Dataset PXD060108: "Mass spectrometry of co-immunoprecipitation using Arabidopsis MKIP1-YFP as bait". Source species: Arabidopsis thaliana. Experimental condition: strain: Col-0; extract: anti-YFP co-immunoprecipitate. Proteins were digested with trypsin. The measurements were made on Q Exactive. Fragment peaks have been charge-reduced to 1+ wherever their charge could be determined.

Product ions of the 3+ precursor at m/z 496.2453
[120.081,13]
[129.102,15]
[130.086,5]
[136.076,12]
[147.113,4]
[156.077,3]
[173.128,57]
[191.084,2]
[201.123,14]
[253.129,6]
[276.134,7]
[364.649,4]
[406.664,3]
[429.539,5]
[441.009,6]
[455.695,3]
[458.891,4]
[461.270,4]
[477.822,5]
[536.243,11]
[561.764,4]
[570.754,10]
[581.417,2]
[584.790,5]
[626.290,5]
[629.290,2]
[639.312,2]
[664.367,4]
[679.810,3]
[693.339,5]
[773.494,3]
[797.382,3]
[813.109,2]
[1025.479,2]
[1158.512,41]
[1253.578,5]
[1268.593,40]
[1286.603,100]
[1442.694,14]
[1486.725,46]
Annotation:
mz,ion
147.113,y1
461.270,y5
1286.603,y12
429.539,y12³⁺
693.339,y13²⁺
201.123,b2
1253.578,b12
129.102,y1-H2O
130.086,y1-NH3
1268.593,y12-H2O
173.128,a2
1486.725,precursor
276.134,FQ internal
120.081,immonium F
Match: TVFQVDQGLGIGSK with a calcium ion in place of two protons (+37.947 Da) (unlocalised)
Estimated confidence: 0.40
Alternative assignments: none in contention